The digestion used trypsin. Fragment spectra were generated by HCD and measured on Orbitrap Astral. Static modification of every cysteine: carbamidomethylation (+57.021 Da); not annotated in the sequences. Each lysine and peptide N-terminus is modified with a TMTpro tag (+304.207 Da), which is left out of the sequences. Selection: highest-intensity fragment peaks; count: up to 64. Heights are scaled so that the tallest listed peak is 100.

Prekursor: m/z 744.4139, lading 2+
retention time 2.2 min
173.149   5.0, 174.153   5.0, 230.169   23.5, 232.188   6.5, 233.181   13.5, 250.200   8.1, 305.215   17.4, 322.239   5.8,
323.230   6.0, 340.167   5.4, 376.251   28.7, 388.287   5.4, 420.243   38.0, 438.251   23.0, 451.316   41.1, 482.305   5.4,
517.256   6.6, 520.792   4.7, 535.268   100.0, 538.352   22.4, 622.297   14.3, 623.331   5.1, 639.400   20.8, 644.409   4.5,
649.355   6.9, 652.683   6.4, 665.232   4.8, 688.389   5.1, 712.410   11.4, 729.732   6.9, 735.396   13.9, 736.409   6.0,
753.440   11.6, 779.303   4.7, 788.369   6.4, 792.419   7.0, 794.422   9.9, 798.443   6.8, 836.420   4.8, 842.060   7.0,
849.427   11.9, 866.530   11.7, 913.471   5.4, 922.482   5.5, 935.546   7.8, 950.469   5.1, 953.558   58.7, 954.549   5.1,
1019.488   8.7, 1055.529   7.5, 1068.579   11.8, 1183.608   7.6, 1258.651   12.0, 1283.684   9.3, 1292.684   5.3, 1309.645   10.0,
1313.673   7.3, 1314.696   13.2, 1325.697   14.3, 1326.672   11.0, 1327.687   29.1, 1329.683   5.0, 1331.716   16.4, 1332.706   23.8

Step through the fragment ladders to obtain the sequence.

With a charge of 2+, the precursor at m/z 744.4139 amounts to 1486.813 Da as a neutral molecule.

Beginning at water plus a proton (19.018), read the y ions from the C-terminus:
y1 451.316: +432.298 = K(+304.21)
y2 538.352: +87.036 = S
y3 639.400: +101.048 = T
y4 753.440: +114.040 = N
y5 866.530: +113.090 = L/I
y6 953.558: +87.028 = S
y7 1068.579: +115.021 = a gap consistent with D
Interval from the last y ion to the full peptide (MH+): 419.24 = D with the terminal +304.21

Stepping through the b ions from the N-terminus, beginning from a proton (1.007):
b1 420.243: +419.236 = D with the terminal +304.21
b2 535.268: +115.025 = a gap consistent with D
b3 622.297: +87.029 = S
b4 735.396: +113.099 = L/I
b5 849.427: +114.031 = N
b6 950.469: +101.042 = T
Going from the last b ion to the whole peptide (MH+ minus water): 519.34 = perhaps K(+304.21) + S (order unknown)

These steps get as far as D[gap 115.025]SLNTSK, leaving the gaps open. L = Leu or Ile.

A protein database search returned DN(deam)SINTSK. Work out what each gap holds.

115.025 Da is N(deam), whose residues add up to 115.027.
Calculated mass 1486.812 Da; observed 1486.813 Da.

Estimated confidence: near certain, 99%
Matched peaks: whole tag = 305.215, b1 = 420.243, y1 = 451.316, b2-H2O = 517.256, b2 = 535.268, y2 = 538.352, b3 = 622.297, y3 = 639.400, b4 = 735.396, y4-NH3 = 736.409, y4 = 753.440, b5 = 849.427, y5 = 866.530, a6 = 922.482, y6-H2O = 935.546, b6 = 950.469, y6 = 953.558, b7-H2O = 1019.488, y7 = 1068.579